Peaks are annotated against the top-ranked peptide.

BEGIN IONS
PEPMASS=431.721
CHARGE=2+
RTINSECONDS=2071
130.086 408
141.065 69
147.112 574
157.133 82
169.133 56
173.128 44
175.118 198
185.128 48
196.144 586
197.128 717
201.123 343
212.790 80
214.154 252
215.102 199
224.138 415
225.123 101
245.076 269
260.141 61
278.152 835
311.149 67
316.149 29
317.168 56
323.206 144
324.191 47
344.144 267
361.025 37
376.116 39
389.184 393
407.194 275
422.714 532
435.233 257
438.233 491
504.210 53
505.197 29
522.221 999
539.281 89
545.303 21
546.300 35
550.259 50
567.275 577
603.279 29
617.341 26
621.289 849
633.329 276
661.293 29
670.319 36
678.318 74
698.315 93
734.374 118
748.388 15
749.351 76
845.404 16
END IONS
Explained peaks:
m/z 147.112: y1
m/z 278.152: y2
m/z 407.194: y3
m/z 522.221: y4
m/z 621.289: y5
m/z 311.149: y5^2
m/z 734.374: y6
m/z 130.086: y1-17
m/z 260.141: y2-18
m/z 389.184: y3-18
m/z 504.210: y4-18
m/z 505.197: y4-17
m/z 603.279: y5-18
m/z 224.138: b2-18
m/z 225.123: b2-17
m/z 323.206: b3-18
m/z 324.191: b3-17
m/z 438.233: b4-18
m/z 567.275: b5-18
m/z 698.315: b6-18
m/z 214.154: a2
m/z 422.714: parent-18^2
m/z 215.102: internal-VD
m/z 245.076: internal-DE
m/z 344.144: internal-VDE
m/z 376.116: internal-DEM
Best match: QLVDEMK (prob. 0.99)
Modifications: none
Chemical formula: C36H63N9O13S
Calculated monoisotopic mass: 861.4266 Da
From protein: Structural maintenance of chromosomes flexible hinge domain-containing protein 1 (Smchd1, Q6P5D8)
Residues: 1650-1656
Residues the ladder does not order: none

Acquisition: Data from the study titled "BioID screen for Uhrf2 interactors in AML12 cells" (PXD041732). Material from Mus musculus was analysed. Sample details: strain: AML12; material: hepatocyte cell line cells; genotype: doxycycline-inducible Uhrf2-BioID; treatment: doxycycline + MG-132; dose: doxycycline 10 ug/ml, MG-132 5 uM; medium: DMEM, 10% FBS, 1% penicillin/streptomycin, 50 uM biotin; extract: streptavidin pull-down of biotinylated proteins. Digestion: trypsin. Acquired on Q Exactive HF.